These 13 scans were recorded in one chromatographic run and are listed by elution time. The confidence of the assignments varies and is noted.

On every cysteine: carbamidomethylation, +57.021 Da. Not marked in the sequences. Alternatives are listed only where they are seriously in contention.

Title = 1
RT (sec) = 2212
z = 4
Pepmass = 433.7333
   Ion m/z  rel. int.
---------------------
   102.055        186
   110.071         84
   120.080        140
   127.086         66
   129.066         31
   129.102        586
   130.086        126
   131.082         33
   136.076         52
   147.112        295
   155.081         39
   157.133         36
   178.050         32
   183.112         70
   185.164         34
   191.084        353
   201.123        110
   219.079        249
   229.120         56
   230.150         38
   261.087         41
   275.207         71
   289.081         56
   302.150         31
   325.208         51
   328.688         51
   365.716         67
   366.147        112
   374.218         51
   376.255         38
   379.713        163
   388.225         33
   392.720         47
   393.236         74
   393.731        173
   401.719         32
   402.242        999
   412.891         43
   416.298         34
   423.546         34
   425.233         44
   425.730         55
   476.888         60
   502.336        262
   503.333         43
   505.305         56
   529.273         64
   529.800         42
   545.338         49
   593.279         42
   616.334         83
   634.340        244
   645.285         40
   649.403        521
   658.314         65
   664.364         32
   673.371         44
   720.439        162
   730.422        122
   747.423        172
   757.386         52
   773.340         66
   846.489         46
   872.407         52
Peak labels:
147.112  y1
275.207  y2
376.255  y3
505.305  y4
634.340  y5
747.423  y6
374.218  y6(2+)
846.489  y7
673.371  y11(2+)
229.120  b2
529.273  b14(3+)
129.102  y1-H2O
130.086  y1-NH3
616.334  y5-H2O
664.364  y11-H2O(2+)
201.123  a2
102.055  imm(E)
Interpretation: LN(+0.98)GTNKEQVIEETKK (high)
Error: -0.5 ppm; Cleavages seen: 9 of 14; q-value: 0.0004; Protein: Chaperone protein ClpB (clpB, A0A139KML2); Order not shown by the fragments: L1-N2, G3-T4, N5-Q8

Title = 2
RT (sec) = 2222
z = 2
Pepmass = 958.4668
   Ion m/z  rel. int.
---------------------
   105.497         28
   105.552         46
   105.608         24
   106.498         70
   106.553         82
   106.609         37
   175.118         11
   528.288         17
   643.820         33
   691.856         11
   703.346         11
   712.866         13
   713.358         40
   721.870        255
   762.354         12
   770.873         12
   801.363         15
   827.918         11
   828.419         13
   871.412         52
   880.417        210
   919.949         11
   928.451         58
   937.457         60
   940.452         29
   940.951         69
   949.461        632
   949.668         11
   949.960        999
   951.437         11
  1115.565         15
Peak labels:
175.118  y1
528.288  y4
1115.565  y10
721.870  y14(2+)
827.918  y16(2+)
801.363  b8
871.412  b17(2+)
713.358  y14-NH3(2+)
770.873  y15-NH3(2+)
880.417  b9-H2O
949.461  precursor-H2O(2+)
949.960  precursor-NH3(2+)
828.419  y16(2+) iso1
Interpretation: FNPN(+0.98)GGGRPGGYGRPQQR (medium)

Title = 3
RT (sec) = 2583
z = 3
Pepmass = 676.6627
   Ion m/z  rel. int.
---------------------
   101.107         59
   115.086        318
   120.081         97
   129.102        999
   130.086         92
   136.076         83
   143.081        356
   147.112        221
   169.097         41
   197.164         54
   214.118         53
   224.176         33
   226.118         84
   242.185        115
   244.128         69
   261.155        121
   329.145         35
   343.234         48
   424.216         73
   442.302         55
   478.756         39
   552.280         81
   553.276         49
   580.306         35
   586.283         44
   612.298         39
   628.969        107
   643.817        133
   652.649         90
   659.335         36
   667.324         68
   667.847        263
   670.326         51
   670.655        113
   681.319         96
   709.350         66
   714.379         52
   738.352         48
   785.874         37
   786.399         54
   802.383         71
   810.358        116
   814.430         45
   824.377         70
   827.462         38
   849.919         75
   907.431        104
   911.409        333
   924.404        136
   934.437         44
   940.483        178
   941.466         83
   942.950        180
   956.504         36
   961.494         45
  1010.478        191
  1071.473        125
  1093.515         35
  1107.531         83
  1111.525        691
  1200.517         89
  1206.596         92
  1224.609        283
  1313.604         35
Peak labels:
147.112  y1
261.155  y2
424.216  y3
552.280  y4
681.319  y5
810.358  y6
924.404  y7
1071.473  y8
1200.517  y9
1313.604  y10
785.874  y12(2+)
849.919  y13(2+)
907.431  y14(2+)
942.950  y15(2+)
628.969  y15(3+)
652.649  y16(3+)
143.081  b2
214.118  b3
329.145  b4
586.283  b6
714.379  b7
827.462  b8
956.504  b9
478.756  b9(2+)
738.352  b13(2+)
802.383  b14(2+)
129.102  y1-H2O
130.086  y1-NH3
244.128  y2-NH3
934.437  y15-NH3(2+)
115.086  a2
670.326  precursor-H2O(3+)
670.655  precursor-NH3(3+)
242.185  internal KI
101.107  imm(K)
120.081  imm(F)
136.076  imm(Y)
Interpretation: AAADKEKIEFNEEQYNK selected as M+1 (high)
Cleavages seen: 16 of 16; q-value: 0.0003; Order not shown by the fragments: none

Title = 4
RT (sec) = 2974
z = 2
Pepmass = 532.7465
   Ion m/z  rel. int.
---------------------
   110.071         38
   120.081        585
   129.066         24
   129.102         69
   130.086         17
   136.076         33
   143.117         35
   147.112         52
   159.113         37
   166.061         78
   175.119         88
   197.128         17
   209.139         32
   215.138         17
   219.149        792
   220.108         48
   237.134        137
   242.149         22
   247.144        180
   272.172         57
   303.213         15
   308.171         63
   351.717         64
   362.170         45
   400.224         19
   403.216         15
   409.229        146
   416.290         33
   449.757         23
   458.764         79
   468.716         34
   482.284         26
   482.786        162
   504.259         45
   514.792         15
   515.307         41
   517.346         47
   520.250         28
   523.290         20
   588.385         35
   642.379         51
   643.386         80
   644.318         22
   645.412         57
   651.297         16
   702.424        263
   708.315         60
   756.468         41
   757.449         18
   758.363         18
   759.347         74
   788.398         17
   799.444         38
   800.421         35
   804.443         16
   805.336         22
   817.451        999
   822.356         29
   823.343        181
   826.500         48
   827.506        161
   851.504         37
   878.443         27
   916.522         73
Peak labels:
175.119  y1
272.172  y2
403.216  y3
504.259  y4
651.297  y5
708.315  y6
823.343  y7
468.716  y8(2+)
129.066  b2
242.149  b3
644.318  y6-CH4SO
759.347  y7-CH4SO
805.336  y7-H2O
Interpretation: AGLN(+0.98)GM(+15.99)TMPR (fairly high)
Error: -0.6 ppm; Cleavages seen: 8 of 9; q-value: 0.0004; Order not shown by the fragments: A1-G2

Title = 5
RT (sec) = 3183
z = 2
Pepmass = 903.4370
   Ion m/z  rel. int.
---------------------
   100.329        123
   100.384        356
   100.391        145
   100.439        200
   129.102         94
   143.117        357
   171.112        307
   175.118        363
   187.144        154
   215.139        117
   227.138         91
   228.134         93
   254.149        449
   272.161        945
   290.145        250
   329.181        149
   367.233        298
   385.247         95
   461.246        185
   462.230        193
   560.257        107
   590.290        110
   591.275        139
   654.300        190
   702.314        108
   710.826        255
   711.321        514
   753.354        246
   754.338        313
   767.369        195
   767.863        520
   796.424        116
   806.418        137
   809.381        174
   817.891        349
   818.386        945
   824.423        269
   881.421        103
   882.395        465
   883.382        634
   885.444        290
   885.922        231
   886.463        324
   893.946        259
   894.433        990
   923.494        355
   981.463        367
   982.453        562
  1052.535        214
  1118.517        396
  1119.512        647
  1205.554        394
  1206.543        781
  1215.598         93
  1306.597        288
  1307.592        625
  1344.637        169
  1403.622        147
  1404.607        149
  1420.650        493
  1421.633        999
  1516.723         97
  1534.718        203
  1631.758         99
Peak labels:
175.118  y1
290.145  y2
462.230  y4
591.275  y5
754.338  y6
883.382  y7
982.453  y8
1119.512  y9
560.257  y9(2+)
1206.543  y10
1307.592  y11
654.300  y11(2+)
1421.633  y12
711.321  y12(2+)
1534.718  y13
767.863  y13(2+)
818.386  y14(2+)
171.112  b2
272.161  b3
385.247  b4
824.423  b8
923.494  b9
1052.535  b10
1215.598  b11
1344.637  b12
1516.723  b14
1631.758  b15
1403.622  y12-H2O
1404.607  y12-NH3
702.314  y12-H2O(2+)
809.381  y14-H2O(2+)
254.149  b3-H2O
367.233  b4-H2O
806.418  b8-H2O
143.117  a2
894.433  precursor-H2O(2+)
187.144  internal IT-CO
215.139  internal IT
228.134  internal IN
329.181  internal TIN
Interpretation: GITINTSHVEYETAN(+0.98)R (high)
Error: +0.2 ppm; Cleavages seen: 13 of 15; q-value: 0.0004; Order not shown by the fragments: G1-I2, T13-A14

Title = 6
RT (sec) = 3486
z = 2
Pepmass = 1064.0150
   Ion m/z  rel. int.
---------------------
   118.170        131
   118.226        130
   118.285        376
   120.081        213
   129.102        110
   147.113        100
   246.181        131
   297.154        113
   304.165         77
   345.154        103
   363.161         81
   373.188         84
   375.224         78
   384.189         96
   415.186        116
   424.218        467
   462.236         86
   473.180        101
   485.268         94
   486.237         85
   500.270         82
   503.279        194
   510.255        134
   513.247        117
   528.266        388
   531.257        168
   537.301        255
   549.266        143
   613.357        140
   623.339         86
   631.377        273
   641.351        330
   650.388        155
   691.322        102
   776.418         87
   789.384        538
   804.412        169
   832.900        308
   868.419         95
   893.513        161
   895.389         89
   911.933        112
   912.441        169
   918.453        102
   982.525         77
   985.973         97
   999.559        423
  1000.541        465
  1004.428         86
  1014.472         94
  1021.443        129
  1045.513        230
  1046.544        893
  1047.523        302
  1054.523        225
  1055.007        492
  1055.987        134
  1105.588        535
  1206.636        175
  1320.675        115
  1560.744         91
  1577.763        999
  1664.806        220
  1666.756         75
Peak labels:
147.113  y1
246.181  y2
375.224  y3
503.279  y4
631.377  y5
893.513  y7
1105.588  y9
1206.636  y10
1320.675  y11
1577.763  y13
789.384  y13(2+)
1664.806  y14
832.900  y14(2+)
868.419  y15(2+)
911.933  y16(2+)
304.165  b3
462.236  b5
549.266  b6
1021.443  b10
485.268  y4-H2O
1560.744  y13-NH3
373.188  b4-H2O
531.257  b6-H2O
129.102  a2
1055.007  precursor-NH3(2+)
473.180  internal PCNT
120.081  imm(F)
912.441  y16(2+) iso1
Interpretation: VGFSASPCNTPDYVKQEVK selected as M+1 (high)
Cleavages seen: 13 of 18; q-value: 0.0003; Order not shown by the fragments: V1-F3, P7-C8, P11-D12, Y13-V14

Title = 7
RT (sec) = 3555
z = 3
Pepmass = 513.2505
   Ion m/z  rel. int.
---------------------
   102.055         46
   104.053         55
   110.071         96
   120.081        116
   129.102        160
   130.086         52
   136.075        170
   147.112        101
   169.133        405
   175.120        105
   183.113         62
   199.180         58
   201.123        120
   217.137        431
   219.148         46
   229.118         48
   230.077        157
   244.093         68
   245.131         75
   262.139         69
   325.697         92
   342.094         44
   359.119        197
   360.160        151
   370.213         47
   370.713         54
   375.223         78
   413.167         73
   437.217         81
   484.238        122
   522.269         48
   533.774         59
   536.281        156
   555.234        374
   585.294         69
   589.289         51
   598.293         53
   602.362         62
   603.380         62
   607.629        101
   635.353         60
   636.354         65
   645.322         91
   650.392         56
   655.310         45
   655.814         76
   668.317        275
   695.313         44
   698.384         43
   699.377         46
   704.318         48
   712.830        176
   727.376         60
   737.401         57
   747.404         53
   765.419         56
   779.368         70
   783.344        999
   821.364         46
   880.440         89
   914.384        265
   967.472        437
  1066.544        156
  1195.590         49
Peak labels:
147.112  y1
262.139  y2
375.223  y3
650.392  y5
325.697  y5(2+)
765.419  y6
880.440  y7
967.472  y8
484.238  y8(2+)
1066.544  y9
533.774  y9(2+)
1195.590  y10
598.293  y10(2+)
655.310  y11(2+)
712.830  y12(2+)
229.118  b2
129.102  y1-H2O
130.086  y1-NH3
747.404  y6-H2O
589.289  y10-H2O(2+)
704.318  y12-NH3(2+)
201.123  a2
359.119  internal N(+0.98)NE
102.055  imm(E)
120.081  imm(F)
Interpretation: LN(+0.98)NEVSDDFKLDK (fairly high)
Error: -0.7 ppm; Cleavages seen: 11 of 12; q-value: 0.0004; Order not shown by the fragments: F9-K10

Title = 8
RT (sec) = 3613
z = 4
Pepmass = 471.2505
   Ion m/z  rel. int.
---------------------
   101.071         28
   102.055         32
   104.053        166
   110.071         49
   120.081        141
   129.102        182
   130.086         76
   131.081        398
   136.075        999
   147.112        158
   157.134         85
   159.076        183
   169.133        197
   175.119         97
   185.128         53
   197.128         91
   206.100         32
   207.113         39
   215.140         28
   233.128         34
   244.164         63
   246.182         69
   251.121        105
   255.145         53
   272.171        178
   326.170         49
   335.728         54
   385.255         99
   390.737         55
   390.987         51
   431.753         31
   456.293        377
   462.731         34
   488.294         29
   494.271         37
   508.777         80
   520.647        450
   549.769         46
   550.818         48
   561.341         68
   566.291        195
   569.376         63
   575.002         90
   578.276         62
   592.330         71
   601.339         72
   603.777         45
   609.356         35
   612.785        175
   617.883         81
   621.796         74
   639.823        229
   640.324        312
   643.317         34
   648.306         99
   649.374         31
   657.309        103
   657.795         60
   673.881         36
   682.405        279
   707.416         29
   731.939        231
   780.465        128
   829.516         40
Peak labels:
175.119  y1
272.171  y2
385.255  y3
456.293  y4
569.376  y5
549.769  b9(2+)
578.276  b10(2+)
621.796  b11(2+)
657.309  b12(2+)
255.145  y2-NH3
612.785  b11-H2O(2+)
648.306  b12-H2O(2+)
102.055  imm(E)
110.071  imm(H)
Interpretation: KTELCHTLN(+0.98)GSALALPR (fairly high)
Error: -2.6 ppm; Cleavages seen: 8 of 16; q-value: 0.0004; Order not shown by the fragments: K1-N9

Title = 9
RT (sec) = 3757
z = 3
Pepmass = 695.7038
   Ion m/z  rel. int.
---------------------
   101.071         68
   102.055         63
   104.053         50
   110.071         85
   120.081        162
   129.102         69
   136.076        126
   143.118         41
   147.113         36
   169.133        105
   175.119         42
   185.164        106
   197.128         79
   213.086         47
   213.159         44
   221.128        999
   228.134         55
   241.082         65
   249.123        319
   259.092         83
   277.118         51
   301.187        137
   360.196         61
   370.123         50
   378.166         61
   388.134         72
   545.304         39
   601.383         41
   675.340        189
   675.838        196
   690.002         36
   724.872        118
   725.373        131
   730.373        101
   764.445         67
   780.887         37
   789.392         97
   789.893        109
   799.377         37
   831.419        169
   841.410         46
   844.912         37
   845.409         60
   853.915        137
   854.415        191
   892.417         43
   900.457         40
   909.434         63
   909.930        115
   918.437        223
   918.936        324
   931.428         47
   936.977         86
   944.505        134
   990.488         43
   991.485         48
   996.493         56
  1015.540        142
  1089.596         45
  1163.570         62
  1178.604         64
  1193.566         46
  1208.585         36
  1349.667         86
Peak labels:
175.119  y1
601.383  y5
301.187  y5(2+)
764.445  y6
1089.596  y9
545.304  y9(2+)
936.977  y16(2+)
213.159  b2
996.493  b9
1208.585  b11
185.164  a2
102.055  imm(E)
136.076  imm(Y)
Interpretation: VINLD(-18.01)KDSEPDIYNAIKR (very low) / VINLDKD(-18.01)SEPDIYNAIKR (very low) / VINLDKDS(-18.01)EPDIYNAIKR (very low) / VINLDKDSE(-18.01)PDIYNAIKR (very low)
Too few site-determining ions to place the modification firmly.

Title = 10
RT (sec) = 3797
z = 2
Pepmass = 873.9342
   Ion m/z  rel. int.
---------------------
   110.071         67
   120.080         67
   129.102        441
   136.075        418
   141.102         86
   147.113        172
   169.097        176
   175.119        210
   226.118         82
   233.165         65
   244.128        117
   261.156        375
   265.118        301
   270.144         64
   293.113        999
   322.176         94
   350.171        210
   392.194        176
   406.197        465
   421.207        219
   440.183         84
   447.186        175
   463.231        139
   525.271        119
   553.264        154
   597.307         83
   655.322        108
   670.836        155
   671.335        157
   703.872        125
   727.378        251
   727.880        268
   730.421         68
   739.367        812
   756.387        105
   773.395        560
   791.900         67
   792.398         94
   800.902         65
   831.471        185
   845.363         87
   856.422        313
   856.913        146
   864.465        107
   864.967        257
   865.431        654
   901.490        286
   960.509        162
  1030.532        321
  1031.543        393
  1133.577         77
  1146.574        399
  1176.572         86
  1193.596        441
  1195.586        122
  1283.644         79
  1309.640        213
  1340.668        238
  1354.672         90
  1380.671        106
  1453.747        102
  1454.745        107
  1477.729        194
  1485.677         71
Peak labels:
147.113  y1
261.156  y2
392.194  y3
463.231  y4
773.395  y7
901.490  y8
1030.532  y9
1193.596  y10
597.307  y10(2+)
1340.668  y11
670.836  y11(2+)
1453.747  y12
727.378  y12(2+)
791.900  y13(2+)
293.113  b2
406.197  b3
553.264  b4
845.363  b6
1354.672  b11
129.102  y1-H2O
244.128  y2-NH3
1176.572  y10-NH3
265.118  a2
525.271  a4
421.207  internal YEK
440.183  internal FYE
120.080  imm(F)
136.075  imm(Y)
671.335  y11(2+) iso1
727.880  y12(2+) iso1
792.398  y13(2+) iso1
1031.543  y9 iso1
1454.745  y12 iso1
Interpretation: YELFYEKPNVAMNK selected as M+1 (high)
Cleavages seen: 11 of 13; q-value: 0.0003; Order not shown by the fragments: P8-V10

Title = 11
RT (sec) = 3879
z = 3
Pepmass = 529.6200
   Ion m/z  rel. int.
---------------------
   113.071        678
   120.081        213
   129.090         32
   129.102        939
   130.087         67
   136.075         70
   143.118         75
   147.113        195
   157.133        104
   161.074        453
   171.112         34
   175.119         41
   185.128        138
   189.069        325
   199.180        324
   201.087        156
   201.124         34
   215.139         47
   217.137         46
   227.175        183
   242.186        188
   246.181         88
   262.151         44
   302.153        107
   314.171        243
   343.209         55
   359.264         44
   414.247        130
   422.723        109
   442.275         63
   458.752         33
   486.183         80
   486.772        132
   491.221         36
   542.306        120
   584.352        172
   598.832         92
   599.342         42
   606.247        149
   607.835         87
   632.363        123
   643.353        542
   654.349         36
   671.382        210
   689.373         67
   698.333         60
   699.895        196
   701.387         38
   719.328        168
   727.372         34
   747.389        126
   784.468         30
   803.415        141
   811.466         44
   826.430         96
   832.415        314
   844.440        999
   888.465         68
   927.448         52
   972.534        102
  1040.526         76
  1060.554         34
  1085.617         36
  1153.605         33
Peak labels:
147.113  y1
246.181  y2
359.264  y3
632.363  y6
747.389  y7
844.440  y8
422.723  y8(2+)
972.534  y9
486.772  y9(2+)
1085.617  y10
607.835  y11(2+)
643.353  y12(2+)
699.895  y13(2+)
189.069  b2
302.153  b3
129.102  y1-H2O
130.087  y1-NH3
826.430  y8-H2O
598.832  y11-H2O(2+)
161.074  a2
157.133  internal IA-CO
185.128  internal IA
201.087  internal AE
242.186  internal IK
314.171  internal IAE
486.183  internal PN(+0.98)GTD
Interpretation: GMIAEIKPN(+0.98)GTDIVK (high)
Error: -0.2 ppm; Cleavages seen: 11 of 14; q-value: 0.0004; Order not shown by the fragments: G1-M2, G10-D12

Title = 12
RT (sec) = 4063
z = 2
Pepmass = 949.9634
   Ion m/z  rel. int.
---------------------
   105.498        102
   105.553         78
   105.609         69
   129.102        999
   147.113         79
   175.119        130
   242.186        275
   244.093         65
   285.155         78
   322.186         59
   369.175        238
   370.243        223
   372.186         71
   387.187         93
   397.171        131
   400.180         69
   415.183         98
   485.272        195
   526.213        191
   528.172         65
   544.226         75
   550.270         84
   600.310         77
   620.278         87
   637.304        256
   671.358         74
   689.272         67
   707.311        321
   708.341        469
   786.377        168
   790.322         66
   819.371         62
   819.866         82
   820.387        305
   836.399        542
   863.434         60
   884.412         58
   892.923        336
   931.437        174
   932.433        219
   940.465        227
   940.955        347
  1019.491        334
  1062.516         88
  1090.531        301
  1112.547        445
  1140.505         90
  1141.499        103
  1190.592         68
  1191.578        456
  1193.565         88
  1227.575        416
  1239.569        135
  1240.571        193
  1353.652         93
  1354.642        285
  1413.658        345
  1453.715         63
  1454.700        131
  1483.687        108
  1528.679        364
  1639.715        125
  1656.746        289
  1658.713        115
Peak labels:
175.119  y1
322.186  y2
550.270  y4
637.304  y5
708.341  y6
836.399  y7
1112.547  y9
1227.575  y10
1413.658  y11
1528.679  y12
1656.746  y13
892.923  y14(2+)
242.186  b2
370.243  b3
485.272  b4
671.358  b5
786.377  b6
1062.516  b8
1190.592  b9
620.278  y5-NH3
819.371  y7-NH3
1639.715  y13-NH3
819.866  y13-H2O(2+)
884.412  y14-NH3(2+)
931.437  b7-H2O
940.465  precursor-H2O(2+)
940.955  precursor-NH3(2+)
244.093  internal QD
372.186  internal KQD
932.433  b7-H2O iso1
Interpretation: IKQDWDYLQASNNFR selected as M+1 (high)
Cleavages seen: 12 of 14; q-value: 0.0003; Order not shown by the fragments: Y7-L8

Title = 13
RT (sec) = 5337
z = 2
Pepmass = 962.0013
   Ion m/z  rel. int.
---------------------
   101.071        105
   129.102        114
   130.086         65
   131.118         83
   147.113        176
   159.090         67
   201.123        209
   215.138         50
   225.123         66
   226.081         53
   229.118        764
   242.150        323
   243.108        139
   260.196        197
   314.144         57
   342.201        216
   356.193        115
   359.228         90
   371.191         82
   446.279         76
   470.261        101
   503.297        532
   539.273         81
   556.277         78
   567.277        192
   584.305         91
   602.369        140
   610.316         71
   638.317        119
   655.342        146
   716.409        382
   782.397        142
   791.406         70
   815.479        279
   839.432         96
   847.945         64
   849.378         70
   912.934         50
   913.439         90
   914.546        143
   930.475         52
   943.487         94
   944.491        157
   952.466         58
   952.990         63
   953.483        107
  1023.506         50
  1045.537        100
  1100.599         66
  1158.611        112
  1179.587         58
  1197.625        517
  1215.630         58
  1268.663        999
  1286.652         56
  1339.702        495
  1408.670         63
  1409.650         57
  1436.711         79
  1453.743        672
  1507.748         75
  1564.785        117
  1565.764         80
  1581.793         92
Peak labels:
147.113  y1
260.196  y2
446.279  y3
503.297  y4
602.369  y5
716.409  y6
815.479  y7
914.546  y8
1100.599  y10
1197.625  y11
1268.663  y12
1339.702  y13
1453.743  y14
1581.793  y15
791.406  y15(2+)
847.945  y16(2+)
229.118  b2
342.201  b3
470.261  b4
584.305  b5
655.342  b6
129.102  y1-H2O
130.086  y1-NH3
1436.711  y14-NH3
1564.785  y15-NH3
782.397  y15-H2O(2+)
839.432  y16-NH3(2+)
567.277  b5-NH3
638.317  b6-NH3
201.123  a2
952.990  precursor-H2O(2+)
953.483  precursor-NH3(2+)
226.081  internal AN(-17.03)G
242.150  internal LQ
243.108  internal QN
314.144  internal QNA
356.193  internal LQN
371.191  internal ELQ
101.071  imm(Q)
159.090  imm(W)
Interpretation: VELQNAAN(-17.03)GEVVNVGWIK (medium)

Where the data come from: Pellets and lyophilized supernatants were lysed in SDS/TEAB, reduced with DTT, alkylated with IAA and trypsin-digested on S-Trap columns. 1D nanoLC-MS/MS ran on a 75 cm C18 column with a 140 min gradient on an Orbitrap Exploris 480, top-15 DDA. Proteins were cut into peptides with trypsin. Measured on Orbitrap Exploris 480 (HCD).